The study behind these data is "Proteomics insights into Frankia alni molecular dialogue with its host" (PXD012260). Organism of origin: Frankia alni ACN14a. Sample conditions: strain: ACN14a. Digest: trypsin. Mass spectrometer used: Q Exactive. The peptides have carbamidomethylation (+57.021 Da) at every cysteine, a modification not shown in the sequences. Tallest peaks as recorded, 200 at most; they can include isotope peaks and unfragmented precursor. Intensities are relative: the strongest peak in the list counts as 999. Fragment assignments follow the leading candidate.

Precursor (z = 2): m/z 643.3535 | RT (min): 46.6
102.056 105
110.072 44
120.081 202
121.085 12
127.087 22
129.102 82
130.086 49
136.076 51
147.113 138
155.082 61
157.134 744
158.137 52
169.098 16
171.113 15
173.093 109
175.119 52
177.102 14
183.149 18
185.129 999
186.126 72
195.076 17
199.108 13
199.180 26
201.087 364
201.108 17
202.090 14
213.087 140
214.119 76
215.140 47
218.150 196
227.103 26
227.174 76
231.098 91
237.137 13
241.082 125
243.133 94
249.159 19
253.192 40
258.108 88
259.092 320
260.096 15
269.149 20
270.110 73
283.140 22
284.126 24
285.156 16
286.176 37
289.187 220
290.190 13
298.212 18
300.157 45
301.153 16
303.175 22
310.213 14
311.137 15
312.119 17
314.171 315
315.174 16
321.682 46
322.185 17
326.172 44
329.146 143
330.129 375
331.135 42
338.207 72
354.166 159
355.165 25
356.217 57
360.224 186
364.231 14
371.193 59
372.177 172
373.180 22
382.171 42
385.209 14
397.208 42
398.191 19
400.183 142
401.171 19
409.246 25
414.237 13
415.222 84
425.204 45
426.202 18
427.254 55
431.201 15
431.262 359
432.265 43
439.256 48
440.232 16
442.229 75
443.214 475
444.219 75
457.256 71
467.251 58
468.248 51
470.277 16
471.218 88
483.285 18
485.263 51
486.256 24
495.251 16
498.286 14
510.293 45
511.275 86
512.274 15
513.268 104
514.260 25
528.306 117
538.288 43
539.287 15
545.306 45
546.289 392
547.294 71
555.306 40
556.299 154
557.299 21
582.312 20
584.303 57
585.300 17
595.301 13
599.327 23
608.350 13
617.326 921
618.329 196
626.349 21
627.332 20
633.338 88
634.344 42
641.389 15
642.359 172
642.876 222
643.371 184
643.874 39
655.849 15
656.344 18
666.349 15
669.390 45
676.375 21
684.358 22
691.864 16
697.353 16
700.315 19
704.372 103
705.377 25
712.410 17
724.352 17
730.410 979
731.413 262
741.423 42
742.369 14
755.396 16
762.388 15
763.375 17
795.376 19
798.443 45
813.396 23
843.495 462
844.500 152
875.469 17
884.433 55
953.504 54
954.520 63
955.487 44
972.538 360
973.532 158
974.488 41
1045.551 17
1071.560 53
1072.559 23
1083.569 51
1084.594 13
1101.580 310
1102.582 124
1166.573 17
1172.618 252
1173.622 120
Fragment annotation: 185.13 [b2], 730.41 [y8], 617.33 [y7], 157.13 [a2], 443.21 [b4], 843.50 [y9], 546.29 [y6], 330.13 [internal AEE], 201.09 [internal AE], 972.54 [y10], 431.26 [y5], 259.09 [internal EE], 314.17 [b3], 1101.58 [y11], 731.41 [y8 isotope], 1172.62 [y12], 289.19 [y3], 618.33 [y7 isotope], 218.15 [y2], 360.22 [y4], 372.18 [internal EEL], 354.17 [internal EEL-H2O], 556.30 [b5], 844.50 [y9 isotope], 329.15 [internal ADAA], 147.11 [y1], 241.08 [internal EE-H2O], 1102.58 [y11 isotope], 1173.62 [y12 isotope], 528.31 [a5], 173.09 [internal AE-CO], 102.06 [E immonium], 243.13 [internal EL], 231.10 [internal EE-CO], 258.11 [internal ADA], 415.22 [a4], 129.10 [y1-H2O], 227.17 [internal LL], 444.22 [b4 isotope], 338.21 [internal ELL-H2O], 547.29 [y6 isotope], 954.52 [y10-H2O], 371.19 [internal LADA], 356.22 [internal ELL], 427.25 [internal ELLA], 158.14 [a2 isotope], 485.26 [internal EELL], 1083.57 [y11-H2O], 130.09 [y1-NH3], 215.14 [internal EL-CO], 300.16 [internal LAD], 425.20 [b4-H2O], 538.29 [b5-H2O], 432.27 [y5 isotope], 331.14 [internal AEE isotope], 286.18 [a3], 199.18 [internal LL-CO], 373.18 [internal EEL isotope], 557.30 [b5 isotope], 298.21 [internal LLA], 312.12 [internal AEE-H2O], 315.17 [b3 isotope], 285.16 [internal AAAA], 260.10 [internal EE isotope], 539.29 [b5-H2O isotope], 202.09 [internal AE isotope], 290.19 [y3 isotope], 414.24 [y5-NH3]
Candidate: IAEELLADAAAAK (confidence 99%)
PTMs: none; Molecular formula: C56H96N14O20; Matched intensity: 73%; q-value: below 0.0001; Protein: Fructose-bisphosphate aldolase (fbaA, Q0RBA8); Protein positions: 143-155; Taxon: Frankia alni; Precursor neutral mass: 1284.692 Da; Order not shown by the fragments: none
Looks chimeric with: NVSWEVLPGQR (2+), giving 175.12 [y1], 214.12 [b2], 301.15 [b3], 303.18 [y2], 457.26 [y4], 798.44 [y7], 1071.56 [y9]